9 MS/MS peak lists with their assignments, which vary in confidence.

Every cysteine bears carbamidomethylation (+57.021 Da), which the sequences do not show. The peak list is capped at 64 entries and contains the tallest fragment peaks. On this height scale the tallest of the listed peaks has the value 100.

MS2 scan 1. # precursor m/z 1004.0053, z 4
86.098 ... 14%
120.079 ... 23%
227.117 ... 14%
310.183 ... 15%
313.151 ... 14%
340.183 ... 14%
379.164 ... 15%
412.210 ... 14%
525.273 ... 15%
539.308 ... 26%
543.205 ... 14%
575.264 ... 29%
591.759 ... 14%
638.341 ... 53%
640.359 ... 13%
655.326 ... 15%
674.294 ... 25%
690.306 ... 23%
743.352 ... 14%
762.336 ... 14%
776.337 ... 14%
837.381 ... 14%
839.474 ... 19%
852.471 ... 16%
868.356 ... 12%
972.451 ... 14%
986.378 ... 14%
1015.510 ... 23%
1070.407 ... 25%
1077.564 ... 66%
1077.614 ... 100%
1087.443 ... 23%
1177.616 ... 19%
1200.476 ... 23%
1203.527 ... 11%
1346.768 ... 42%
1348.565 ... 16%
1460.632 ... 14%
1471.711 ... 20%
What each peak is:
  638.341 y_6
  852.471 y_8
  1077.614 y_10
  539.308 y_10(2+)
  1346.768 y_13
  986.378 b_9
  1087.443 b_10
  674.294 b_12(2+)
  591.759 b_11-H2O(2+)
  313.151 int. PSQ
  690.306 int. PSQYVD
  86.098 imm L/I
  120.079 imm F
Proposed peptide: DCVAHGCSVTLFLFPSQYVDVASLGLVPQLTGGTLYK
Certainty: 60%
Lower-ranked matches: other [40%]

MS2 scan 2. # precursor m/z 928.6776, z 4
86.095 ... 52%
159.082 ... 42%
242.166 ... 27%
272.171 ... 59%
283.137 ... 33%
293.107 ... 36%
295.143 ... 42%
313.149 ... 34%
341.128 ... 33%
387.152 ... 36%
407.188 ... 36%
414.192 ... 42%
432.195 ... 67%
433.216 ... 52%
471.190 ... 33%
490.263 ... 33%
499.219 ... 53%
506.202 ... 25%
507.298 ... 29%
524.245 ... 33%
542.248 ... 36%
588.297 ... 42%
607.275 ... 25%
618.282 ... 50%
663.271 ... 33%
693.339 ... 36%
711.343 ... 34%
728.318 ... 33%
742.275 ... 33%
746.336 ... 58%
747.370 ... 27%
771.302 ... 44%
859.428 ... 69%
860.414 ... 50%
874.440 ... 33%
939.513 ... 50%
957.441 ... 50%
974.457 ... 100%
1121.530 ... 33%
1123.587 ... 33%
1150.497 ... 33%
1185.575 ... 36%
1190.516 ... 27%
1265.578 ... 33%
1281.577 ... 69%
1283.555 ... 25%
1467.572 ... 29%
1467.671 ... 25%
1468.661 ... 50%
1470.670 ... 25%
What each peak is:
  272.171 y_2
  432.195 y_3
  618.282 y_4
  746.336 y_5
  859.428 y_6
  974.457 y_7
  1121.530 y_8
  957.441 b_9
  1185.575 b_11
  414.192 y_3-H2O
  295.143 int. PNT-H2O
  313.149 int. PNT
  499.219 int. PNTGE
  86.095 imm L/I
Proposed peptide: ILCSNPNTGEVLYELPTNTQWCFDIQWCPR
Certainty: 90%
Modified residues: only the fixed ones | Bond coverage: 9 of 29 | Residues whose order the peaks leave open: I1-G9, E10-V11, L12-C22, P29-R30

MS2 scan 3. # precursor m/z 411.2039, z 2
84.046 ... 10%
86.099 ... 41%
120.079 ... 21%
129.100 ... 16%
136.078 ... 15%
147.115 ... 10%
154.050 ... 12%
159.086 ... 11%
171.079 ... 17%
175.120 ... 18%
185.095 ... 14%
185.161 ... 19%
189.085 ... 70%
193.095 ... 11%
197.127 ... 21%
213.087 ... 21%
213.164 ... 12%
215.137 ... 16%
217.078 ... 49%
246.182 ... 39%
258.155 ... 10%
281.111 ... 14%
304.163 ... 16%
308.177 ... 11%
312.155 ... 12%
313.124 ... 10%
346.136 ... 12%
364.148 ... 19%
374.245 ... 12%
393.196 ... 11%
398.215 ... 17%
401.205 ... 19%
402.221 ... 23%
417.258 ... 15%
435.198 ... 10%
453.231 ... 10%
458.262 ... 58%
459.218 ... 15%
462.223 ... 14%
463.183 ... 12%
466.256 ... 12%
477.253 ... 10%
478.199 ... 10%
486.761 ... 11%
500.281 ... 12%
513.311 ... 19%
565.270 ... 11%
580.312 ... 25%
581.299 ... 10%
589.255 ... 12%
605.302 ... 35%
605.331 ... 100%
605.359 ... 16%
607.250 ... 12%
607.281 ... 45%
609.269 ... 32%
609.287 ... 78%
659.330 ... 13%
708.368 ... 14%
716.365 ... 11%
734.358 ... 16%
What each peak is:
  147.115 y_1
  246.182 y_2
  458.262 y_4
  605.331 y_5
  734.358 y_6
  217.078 b_2
  364.148 b_3
  716.365 y_6-H2O
  346.136 b_3-H2O
  189.085 a_2
  312.155 int. PDV
  84.046 imm E-H2O
  120.079 imm F
Proposed peptide: SEFPDVK
Certainty: 98%
Modified residues: none | Bond coverage: 5 of 6 | Residues whose order the peaks leave open: P4-D5

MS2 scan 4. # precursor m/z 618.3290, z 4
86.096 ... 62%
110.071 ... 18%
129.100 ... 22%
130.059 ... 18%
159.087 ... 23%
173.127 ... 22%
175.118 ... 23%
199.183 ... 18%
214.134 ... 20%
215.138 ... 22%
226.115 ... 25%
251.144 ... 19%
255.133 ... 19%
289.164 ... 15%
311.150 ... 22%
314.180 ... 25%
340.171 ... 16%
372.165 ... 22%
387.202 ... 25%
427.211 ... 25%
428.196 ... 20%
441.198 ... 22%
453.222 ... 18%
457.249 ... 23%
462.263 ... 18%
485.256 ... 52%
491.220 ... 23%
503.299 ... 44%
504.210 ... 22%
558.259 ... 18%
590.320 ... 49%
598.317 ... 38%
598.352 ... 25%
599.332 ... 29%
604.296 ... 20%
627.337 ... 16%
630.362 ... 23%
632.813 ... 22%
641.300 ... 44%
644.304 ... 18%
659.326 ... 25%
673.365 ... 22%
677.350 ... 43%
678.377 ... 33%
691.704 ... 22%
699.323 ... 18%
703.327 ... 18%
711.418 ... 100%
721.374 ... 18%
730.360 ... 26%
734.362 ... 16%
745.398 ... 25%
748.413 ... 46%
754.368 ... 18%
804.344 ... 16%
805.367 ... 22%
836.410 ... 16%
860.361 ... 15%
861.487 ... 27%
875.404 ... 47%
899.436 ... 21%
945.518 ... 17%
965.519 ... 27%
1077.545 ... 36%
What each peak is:
  175.118 y_1
  503.299 y_5
  590.320 y_6
  677.350 y_7
  861.487 y_9
  1077.545 y_11
  372.165 b_3
  485.256 b_4
  711.418 b_6
  86.096 imm L/I
  110.071 imm H
Proposed peptide: YHALLIPSCPGALTDLASSGSLAR
Certainty: 90%
Modified residues: only the fixed ones | Bond coverage: 9 of 23 | Residues whose order the peaks leave open: Y1-A3, P7-L13, T14-D15, L16-A17, G20-A23

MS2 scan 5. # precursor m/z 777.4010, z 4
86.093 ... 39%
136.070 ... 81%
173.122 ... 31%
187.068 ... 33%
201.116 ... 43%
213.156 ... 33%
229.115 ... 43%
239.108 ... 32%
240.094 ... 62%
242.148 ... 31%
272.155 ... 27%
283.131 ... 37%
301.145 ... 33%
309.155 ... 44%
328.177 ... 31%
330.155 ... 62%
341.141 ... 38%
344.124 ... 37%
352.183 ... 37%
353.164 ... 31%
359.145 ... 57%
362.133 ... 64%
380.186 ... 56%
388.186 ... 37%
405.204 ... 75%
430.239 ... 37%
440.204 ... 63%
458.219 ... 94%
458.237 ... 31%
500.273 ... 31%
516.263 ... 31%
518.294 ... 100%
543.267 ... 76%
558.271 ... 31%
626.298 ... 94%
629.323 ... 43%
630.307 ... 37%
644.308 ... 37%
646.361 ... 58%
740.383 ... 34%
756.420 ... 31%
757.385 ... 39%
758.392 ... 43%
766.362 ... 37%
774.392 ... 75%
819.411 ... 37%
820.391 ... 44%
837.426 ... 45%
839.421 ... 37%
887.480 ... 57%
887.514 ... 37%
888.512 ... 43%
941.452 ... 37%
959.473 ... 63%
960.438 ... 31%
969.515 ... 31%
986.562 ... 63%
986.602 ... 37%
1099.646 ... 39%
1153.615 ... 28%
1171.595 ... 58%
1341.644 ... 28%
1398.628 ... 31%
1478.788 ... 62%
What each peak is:
  405.204 y_4
  518.294 y_5
  646.361 y_6
  887.480 y_8
  986.562 y_9
  1099.646 y_10
  1478.788 y_13
  458.219 b_5
  766.362 b_8
  837.426 b_9
  301.145 y_3-NH3
  388.186 y_4-NH3
  500.273 y_5-H2O
  629.323 y_6-NH3
  757.385 y_7-NH3
  819.411 b_9-H2O
  820.391 b_9-NH3
  1398.628 b_14-H2O
  309.155 int. PPN
Proposed peptide: VGETAPPNAYTVTDLVEYSIVIQQLSNGK
Certainty: 90%
Modified residues: none | Bond coverage: 10 of 28 | Residues whose order the peaks leave open: V1-A5, P6-N8, Y10-V16, E17-S19, I22-Q23, S26-K29

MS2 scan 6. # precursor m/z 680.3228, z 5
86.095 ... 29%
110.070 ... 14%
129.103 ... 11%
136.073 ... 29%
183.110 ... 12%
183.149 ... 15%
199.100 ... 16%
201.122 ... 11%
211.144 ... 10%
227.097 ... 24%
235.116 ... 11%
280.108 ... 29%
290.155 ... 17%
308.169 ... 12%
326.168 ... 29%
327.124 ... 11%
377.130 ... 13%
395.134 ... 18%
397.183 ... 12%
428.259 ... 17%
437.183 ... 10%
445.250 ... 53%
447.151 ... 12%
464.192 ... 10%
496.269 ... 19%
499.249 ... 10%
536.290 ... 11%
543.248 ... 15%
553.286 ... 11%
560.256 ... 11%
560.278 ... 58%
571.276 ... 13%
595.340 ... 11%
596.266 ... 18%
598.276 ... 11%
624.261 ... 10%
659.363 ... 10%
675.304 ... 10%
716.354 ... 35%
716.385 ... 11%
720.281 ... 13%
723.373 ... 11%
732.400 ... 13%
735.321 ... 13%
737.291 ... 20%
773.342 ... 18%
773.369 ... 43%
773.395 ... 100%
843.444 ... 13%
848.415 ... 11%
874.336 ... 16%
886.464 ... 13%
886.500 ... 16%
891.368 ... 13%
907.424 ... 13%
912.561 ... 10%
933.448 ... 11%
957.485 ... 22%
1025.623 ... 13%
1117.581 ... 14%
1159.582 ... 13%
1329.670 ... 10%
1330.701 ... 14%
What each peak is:
  445.250 y_4
  560.278 y_5
  773.395 y_8
  886.464 y_9
  1329.670 y_14
  395.134 b_3
  737.291 b_6
  891.368 b_8
  543.248 y_5-NH3
  377.130 b_3-H2O
  874.336 b_8-NH3
  280.108 a_2
  308.169 int. AVH
  326.168 int. PEV
  595.340 int. PEVVAV
  86.095 imm L/I
  110.070 imm H
  136.073 imm Y
Proposed peptide: CFSIDNPGYEPEVVAVHPGGDTVAIGGVDGNVR
Certainty: 90%
Modified residues: only the fixed ones | Bond coverage: 8 of 32 | Residues whose order the peaks leave open: C1-S3, I4-N6, P7-G8, Y9-G19, G20-A24, G26-V28, G30-R33

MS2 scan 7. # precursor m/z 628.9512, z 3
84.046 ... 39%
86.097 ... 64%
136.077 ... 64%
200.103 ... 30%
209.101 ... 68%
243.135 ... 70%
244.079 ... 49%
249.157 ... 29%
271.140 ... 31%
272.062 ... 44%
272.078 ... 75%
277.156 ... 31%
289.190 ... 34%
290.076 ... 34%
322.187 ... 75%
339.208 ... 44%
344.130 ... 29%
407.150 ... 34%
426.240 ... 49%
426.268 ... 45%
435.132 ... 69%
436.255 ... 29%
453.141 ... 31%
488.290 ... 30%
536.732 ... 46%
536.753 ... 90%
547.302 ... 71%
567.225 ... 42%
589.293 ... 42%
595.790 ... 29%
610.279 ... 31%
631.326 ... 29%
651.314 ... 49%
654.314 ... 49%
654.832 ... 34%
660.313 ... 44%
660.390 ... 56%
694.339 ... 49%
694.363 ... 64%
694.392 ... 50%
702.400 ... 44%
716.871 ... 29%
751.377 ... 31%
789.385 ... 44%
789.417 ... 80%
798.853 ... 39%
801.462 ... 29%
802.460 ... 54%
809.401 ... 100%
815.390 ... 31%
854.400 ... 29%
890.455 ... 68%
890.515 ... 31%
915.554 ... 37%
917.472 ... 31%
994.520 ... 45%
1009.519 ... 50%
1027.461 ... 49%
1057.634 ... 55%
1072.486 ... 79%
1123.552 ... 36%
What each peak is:
  289.190 y_3
  426.240 y_4
  702.400 y_6
  789.417 y_7
  890.455 y_8
  595.790 y_11(2+)
  660.313 y_12(2+)
  716.871 y_13(2+)
  290.076 b_2
  453.141 b_3
  651.314 y_12-H2O(2+)
  789.385 y_14-H2O(2+)
  435.132 b_3-H2O
  86.097 imm L/I
  136.077 imm Y
Proposed peptide: ECYLEGDQTSLYHAAK
Certainty: 99%
Modified residues: only the fixed ones | Bond coverage: 9 of 15 | Residues whose order the peaks leave open: E1-C2, G6-Q8, L11-Y12, A14-K16

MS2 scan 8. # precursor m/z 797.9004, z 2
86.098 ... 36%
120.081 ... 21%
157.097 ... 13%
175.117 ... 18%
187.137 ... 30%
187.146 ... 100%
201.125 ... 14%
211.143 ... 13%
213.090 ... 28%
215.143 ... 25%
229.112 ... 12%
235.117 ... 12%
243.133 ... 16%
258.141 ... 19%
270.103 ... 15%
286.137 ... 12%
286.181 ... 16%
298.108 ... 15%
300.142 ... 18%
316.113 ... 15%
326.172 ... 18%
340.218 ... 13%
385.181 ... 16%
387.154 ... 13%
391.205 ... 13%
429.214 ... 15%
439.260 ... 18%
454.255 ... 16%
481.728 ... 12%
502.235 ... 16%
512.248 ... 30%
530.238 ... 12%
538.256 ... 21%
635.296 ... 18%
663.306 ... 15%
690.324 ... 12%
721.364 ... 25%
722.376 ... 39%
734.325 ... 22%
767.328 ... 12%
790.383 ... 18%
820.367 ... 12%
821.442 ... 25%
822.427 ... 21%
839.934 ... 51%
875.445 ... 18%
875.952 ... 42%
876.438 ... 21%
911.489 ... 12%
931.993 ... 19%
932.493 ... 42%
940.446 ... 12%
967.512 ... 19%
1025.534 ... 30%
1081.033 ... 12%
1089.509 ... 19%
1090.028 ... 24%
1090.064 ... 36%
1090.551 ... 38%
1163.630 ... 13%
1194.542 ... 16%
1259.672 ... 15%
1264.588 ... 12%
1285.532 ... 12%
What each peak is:
  175.117 y_1
  663.306 b_7
  932.493 b_9
  1090.551 b_11
  502.235 b_5-NH3
  86.098 imm L/I
  120.081 imm F
Proposed peptide: NLFGSGSLRASESNR
Certainty: 90%
Modified residues: none | Bond coverage: 4 of 14 | Residues whose order the peaks leave open: N1-S7, L8-R9, A10-S11, E12-N14

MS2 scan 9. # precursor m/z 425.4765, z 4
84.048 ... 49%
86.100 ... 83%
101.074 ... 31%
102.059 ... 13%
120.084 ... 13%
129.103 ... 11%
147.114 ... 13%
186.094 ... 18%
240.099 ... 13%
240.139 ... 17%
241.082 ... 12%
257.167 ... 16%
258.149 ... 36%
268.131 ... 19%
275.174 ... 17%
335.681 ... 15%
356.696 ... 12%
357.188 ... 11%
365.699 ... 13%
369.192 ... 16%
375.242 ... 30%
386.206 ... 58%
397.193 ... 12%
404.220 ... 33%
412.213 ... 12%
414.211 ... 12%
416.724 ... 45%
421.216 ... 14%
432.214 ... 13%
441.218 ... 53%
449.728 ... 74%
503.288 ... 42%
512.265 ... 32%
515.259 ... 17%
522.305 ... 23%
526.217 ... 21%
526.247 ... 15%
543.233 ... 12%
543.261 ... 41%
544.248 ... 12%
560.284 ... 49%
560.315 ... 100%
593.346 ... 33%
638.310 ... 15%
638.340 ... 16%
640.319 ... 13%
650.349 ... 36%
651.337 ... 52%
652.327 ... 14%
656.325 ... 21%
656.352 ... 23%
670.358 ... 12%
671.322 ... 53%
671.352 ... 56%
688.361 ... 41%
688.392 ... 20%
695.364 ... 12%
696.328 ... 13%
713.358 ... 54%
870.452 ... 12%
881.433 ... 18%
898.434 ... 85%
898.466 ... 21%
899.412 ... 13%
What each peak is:
  147.114 y_1
  275.174 y_2
  404.220 y_3
  503.288 y_4
  560.315 y_5
  688.361 y_6
  414.211 b_3
  543.261 b_4
  656.325 b_5
  713.358 b_6
  357.188 b_6(2+)
  421.216 b_7(2+)
  898.434 b_8
  449.728 b_8(2+)
  129.103 y_1-H2O
  258.149 y_2-NH3
  386.206 y_3-H2O
  670.358 y_6-H2O
  671.352 y_6-NH3
  335.681 y_6-H2O(2+)
  397.193 b_3-NH3
  526.217 b_4-NH3
  638.340 b_5-H2O
  695.364 b_6-H2O
  696.328 b_6-NH3
  412.213 b_7-H2O(2+)
  881.433 b_8-NH3
  441.218 b_8-NH3(2+)
  515.259 a_4
  870.452 a_8
Proposed peptide: QREELGQGLQGVEQK
Certainty: 99%
Modified residues: none | Bond coverage: 12 of 14 | Residues whose order the peaks leave open: Q1-E3

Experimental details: The sample was prepared from Homo sapiens. The digestion used trypsin. Source instrument: TripleTOF 5600.